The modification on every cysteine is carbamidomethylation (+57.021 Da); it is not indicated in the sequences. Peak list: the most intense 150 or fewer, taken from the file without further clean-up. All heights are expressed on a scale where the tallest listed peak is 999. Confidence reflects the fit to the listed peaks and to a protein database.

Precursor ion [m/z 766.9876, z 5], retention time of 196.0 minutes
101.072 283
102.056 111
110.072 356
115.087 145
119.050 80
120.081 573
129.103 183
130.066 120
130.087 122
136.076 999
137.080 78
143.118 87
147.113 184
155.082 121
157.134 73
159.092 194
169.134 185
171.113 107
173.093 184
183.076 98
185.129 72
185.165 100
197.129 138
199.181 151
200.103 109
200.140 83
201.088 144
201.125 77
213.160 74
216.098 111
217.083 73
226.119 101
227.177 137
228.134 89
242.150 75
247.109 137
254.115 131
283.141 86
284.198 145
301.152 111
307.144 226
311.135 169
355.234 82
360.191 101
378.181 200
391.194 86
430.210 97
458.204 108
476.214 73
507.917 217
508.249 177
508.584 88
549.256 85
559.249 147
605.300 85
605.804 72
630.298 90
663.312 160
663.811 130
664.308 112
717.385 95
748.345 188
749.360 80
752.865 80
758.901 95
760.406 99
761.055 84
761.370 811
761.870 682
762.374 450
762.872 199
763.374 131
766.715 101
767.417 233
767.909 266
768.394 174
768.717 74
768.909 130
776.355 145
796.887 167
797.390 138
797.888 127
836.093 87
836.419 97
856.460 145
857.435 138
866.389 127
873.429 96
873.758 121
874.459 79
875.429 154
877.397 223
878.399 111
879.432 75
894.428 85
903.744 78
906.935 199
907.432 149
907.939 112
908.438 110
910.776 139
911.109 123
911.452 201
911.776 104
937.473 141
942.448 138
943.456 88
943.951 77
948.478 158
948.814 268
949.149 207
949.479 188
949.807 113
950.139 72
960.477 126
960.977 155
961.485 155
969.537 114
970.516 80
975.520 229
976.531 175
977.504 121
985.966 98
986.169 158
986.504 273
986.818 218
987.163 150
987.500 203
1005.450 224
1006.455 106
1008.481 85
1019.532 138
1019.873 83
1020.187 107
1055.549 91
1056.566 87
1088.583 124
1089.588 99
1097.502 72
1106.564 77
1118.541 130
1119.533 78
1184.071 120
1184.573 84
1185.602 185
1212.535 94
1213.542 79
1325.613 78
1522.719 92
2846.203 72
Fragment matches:
* 101.072 = Imm-Q
* 102.056 = a1
* 110.072 = Imm-H
* 120.081 = Imm-F
* 129.103 = y1-H2O
* 130.087 = y1-NH3
* 136.076 = Imm-Y
* 137.080 = Imm-Y iso1
* 147.113 = y1
* 155.082 = internal PG
* 157.134 = internal IA-CO
* 169.134 = internal PV-CO
* 173.093 = a2
* 183.076 = b2-H2O
* 185.129 = internal IA
* 185.165 = internal VI-CO
* 197.129 = internal PV
* 199.181 = internal II-CO
* 200.103 = internal AQ
* 200.140 = internal QV-CO
* 201.088 = b2
* 201.125 = internal IS
* 213.160 = internal VI
* 216.098 = internal SAG
* 227.177 = internal II
* 228.134 = internal QV
* 242.150 = internal QI
* 254.115 = b3-H2O
* 283.141 = internal PGQ
* 301.152 = internal TAQ
* 307.144 = y2
* 311.135 = b4-H2O
* 378.181 = y3
* 458.204 = b5-H2O
* 476.214 = b5
* 507.917 = y13^3
* 508.249 = y13^3 iso1
* 508.584 = y13^3 iso2
* 549.256 = y9^2
* 559.249 = b6-H2O
* 630.298 = b7-H2O
* 663.312 = y11^2
* 663.811 = y11^2 iso1
* 664.308 = y11^2 iso2
* 752.865 = y13-NH3^2
* 761.370 = y13^2
* 761.870 = y13^2 iso1
* 762.374 = y13^2 iso2
* 762.872 = y13^2 iso3
* 776.355 = b8
* 796.887 = y14^2
* 797.390 = y14^2 iso1
* 797.888 = y14^2 iso2
* 874.459 = b17^2
* 875.429 = b9
* 906.935 = y16^2
* 907.432 = y16^2 iso1
* 907.939 = y16^2 iso2
* 908.438 = y16^2 iso3
* 910.776 = y25^3
* 911.109 = y25^3 iso1
* 937.473 = y8
* 942.448 = y17^2
* 948.478 = y26^3
* 948.814 = y26^3 iso1
* 949.149 = y26^3 iso2
* 949.479 = y26^3 iso3
* 970.516 = b10-H2O
* 985.966 = y18^2
* 986.169 = y27^3
* 986.504 = y27^3 iso1
* 1097.502 = y9
* 1212.535 = y10
* 1213.542 = y10 iso1
* 1325.613 = y11
Best hit: EAAGFTAQVIILNHPGQISAGYAPVLDCHTAHIACK
Chance of being right: 0.99
Not ruled out: none
Bond coverage: 19 of 35
From protein: Elongation factor 1-alpha 1 (EEF1A1, P68104)
Residues: 336-371
Species: Homo sapiens
Residues whose order the peaks leave open: E1-A2, A3-F5, T6-Q8, L12-Q17, G21-Y22, P24-V25, H29-I33

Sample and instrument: The origin of the sample is Homo sapiens. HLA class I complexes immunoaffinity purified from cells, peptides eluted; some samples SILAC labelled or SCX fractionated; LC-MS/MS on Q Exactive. Recorded for this sample: material: cells; extract: HLA class I bound peptides (immunoprecipitation); fraction: SCX fraction 3. The spectra were recorded with HCD fragmentation.